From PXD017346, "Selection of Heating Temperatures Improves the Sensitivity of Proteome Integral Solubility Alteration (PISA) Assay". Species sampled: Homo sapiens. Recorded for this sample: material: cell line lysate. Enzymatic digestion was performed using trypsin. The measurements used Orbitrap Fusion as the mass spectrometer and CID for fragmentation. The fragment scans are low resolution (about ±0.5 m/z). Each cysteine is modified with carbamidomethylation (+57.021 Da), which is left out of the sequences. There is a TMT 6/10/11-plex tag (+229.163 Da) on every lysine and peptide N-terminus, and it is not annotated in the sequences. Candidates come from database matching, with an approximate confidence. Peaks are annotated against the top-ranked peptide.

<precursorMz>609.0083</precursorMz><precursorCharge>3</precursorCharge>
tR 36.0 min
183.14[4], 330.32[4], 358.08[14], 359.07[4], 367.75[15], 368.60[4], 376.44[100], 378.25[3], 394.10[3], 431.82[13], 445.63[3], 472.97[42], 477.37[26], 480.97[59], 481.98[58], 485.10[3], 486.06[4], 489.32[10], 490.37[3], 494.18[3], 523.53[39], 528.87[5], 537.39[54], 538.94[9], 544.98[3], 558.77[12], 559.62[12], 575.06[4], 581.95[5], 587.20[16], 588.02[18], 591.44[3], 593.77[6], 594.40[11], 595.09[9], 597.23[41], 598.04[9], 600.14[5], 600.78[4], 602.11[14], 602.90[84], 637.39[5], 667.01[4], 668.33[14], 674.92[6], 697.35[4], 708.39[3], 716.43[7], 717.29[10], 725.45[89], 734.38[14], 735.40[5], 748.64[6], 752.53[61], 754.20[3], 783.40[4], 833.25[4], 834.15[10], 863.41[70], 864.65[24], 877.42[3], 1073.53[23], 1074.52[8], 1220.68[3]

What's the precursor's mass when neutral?
The value is 1824.003 Da, the product of (m/z − 1.00728) and 3.

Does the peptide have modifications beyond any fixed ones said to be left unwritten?
Yes, this peptide has oxidation on M8.

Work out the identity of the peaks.
y1 +K 376.44 | y2 +T 477.37 | y4 +M[Oxidation]Q 752.53 | y7++ +NPI 538.94 | b5 863.41 | b6++ +P 480.97 | b7 +I 1073.53 | b7++ 537.39 | b8 +M[Oxidation] 1220.68 | b9++ +Q 674.92 | b10++ +T 725.45 | y4-H2O 734.38 | y6-H2O++ 472.97 | b10-H2O++ 716.43 | b8-H2O++ or b3 602.11 | b7 13C 1074.52

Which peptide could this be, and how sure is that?
1) VWSFNPIM[Oxidation]QTK (confident, 99%)